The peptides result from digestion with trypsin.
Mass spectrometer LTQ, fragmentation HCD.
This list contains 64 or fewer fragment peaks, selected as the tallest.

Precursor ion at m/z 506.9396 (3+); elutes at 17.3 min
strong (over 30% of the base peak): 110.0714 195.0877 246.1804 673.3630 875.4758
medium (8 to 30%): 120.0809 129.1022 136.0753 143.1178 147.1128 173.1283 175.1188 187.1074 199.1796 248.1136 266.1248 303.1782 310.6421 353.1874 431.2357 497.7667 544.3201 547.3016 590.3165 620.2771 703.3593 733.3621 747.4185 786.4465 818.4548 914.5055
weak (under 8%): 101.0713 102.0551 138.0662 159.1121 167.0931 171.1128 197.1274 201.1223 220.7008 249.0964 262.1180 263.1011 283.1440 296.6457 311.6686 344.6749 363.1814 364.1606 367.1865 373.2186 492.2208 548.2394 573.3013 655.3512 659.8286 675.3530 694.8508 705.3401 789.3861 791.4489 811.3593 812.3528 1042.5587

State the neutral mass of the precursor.
(m/z − 1.00728) × 3 = 1517.797 Da.

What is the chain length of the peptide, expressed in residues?
Its length is 12 residues.

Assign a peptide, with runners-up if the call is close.
LPEHQQIELQQR
Assignment confidence: 0.99

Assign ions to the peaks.
110.0714: immonium H, 673.3630: y5, 544.3201: y4, 703.3593: y11^2+, 175.1188: y1, 590.3165: y9^2+, 431.2357: y3, 786.4465: y6, 733.3621: b6, 620.2771: int(PEHQQ), 914.5055: y7, 303.1782: y2, 367.1865: b6^2+, 364.1606: int(PEH), 655.3512: y5-H2O, 101.0713: immonium Q, 1042.5587: y8, 694.8508: y11-NH3^2+, 492.2208: int(PEHQ), 102.0551: immonium E
Likely co-fragmented peptide: HGASIAIMGR (2+, m/z 506.77): 195.0877: b2, 266.1248: b3, 363.1814: y3, 547.3016: y5, 747.4185: y7, 818.4548: y8, 875.4758: y9